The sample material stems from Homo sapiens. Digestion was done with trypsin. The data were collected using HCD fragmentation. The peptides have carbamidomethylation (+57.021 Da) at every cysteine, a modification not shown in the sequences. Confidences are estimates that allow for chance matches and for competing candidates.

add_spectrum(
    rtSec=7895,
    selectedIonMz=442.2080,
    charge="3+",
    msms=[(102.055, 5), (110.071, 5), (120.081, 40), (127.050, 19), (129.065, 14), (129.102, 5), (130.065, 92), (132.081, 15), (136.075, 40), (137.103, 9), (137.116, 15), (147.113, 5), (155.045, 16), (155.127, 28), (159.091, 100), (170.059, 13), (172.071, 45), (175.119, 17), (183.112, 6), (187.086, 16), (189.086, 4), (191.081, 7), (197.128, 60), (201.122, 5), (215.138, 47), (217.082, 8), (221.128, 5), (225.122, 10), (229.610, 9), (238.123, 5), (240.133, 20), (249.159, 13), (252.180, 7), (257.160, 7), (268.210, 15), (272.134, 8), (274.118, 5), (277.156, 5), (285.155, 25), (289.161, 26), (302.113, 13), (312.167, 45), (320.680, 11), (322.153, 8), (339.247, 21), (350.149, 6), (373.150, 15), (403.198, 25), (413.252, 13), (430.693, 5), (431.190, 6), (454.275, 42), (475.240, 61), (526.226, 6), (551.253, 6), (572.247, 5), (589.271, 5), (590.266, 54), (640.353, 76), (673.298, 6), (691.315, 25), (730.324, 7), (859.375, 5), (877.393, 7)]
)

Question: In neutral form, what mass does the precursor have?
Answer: In daltons, 1323.602, from (m/z − 1.00728) × 3.

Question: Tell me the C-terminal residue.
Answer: Arginine (R)

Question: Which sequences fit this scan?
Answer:
1) GNLYWTDWNR (99%)

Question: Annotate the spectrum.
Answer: Imm-Y at 136.075 | b2-NH3 at 155.045 | Imm-W at 159.091 | b2 at 172.071 | y1 at 175.119 | y3-NH3++ at 229.610 | y3++ at 238.123 | a3 at 257.160 | y2-NH3 at 272.134 | b3 at 285.155 | y2 at 289.161 | b4-NH3 at 431.190 | y3 at 475.240 | y4 at 590.266 | y5-H2O at 673.298 | y5 at 691.315 | y6-H2O at 859.375 | y6 at 877.393